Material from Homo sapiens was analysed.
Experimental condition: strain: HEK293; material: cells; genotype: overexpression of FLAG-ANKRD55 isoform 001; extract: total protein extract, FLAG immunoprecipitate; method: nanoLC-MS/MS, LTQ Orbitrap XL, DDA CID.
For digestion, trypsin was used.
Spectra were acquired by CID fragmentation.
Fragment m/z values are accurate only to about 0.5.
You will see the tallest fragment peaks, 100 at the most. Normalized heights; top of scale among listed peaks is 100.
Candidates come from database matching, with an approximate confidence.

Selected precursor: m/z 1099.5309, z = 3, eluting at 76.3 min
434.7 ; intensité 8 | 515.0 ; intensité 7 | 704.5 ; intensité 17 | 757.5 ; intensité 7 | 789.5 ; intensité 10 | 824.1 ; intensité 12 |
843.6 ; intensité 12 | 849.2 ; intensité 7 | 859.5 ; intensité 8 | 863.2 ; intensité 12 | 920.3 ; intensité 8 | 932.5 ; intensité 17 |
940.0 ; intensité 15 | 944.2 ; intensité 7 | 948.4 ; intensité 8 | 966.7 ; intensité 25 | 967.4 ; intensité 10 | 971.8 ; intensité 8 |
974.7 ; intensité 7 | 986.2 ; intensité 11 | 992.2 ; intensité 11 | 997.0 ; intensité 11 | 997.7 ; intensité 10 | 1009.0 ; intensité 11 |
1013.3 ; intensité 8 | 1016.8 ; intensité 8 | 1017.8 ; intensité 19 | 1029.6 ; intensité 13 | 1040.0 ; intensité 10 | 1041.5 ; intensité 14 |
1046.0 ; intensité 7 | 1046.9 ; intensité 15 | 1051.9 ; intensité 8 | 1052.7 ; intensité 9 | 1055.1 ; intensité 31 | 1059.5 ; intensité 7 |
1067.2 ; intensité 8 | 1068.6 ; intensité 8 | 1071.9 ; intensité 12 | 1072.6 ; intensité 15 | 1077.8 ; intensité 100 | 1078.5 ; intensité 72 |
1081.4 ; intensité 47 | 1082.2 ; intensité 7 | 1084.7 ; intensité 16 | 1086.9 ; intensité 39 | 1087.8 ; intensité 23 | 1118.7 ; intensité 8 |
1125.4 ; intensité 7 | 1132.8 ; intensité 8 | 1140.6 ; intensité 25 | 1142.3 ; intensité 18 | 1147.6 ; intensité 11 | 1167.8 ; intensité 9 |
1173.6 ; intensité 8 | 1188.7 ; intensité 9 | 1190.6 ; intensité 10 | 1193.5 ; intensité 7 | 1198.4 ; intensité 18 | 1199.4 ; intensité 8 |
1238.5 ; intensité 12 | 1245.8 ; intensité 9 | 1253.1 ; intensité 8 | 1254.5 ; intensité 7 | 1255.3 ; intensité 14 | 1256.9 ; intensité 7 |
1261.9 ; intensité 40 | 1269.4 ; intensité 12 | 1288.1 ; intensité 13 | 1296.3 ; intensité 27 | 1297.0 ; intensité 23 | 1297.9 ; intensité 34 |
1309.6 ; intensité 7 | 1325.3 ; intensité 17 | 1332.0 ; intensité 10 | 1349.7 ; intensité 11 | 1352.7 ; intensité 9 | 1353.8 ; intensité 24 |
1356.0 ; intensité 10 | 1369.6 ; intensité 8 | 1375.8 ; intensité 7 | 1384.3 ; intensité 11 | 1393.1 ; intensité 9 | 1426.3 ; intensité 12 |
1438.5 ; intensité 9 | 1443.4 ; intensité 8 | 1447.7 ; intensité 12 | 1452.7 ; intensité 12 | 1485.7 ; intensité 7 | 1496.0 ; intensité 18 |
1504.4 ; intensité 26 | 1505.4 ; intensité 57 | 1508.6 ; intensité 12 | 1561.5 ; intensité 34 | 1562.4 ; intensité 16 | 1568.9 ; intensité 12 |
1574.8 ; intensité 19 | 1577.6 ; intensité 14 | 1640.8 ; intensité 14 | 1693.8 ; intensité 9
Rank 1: AAFDDAIAELDTLSEESYKDSTLIM(ox)QLLR, carrying a sodium ion in place of a proton (+21.982 Da) at an undetermined site - 90%
Source protein: 14-3-3 protein epsilon (YWHAE, P62258); Protein positions: 197-225; Observed mass: 3295.571 Da
Assigned peaks:
789.5  y6
932.5  y15++
1140.6  y19++
1261.9  y21++
1297.0  y22++
1353.8  y23++
1504.4  y26++
704.5  b7
1147.6  b21++
1198.4  b22++
1254.5  b23++
1505.4  b27++
1561.5  b28++
1072.6  y9-H2O
757.5  b8-H2O
1245.8  b23-H2O++
1375.8  b25-H2O++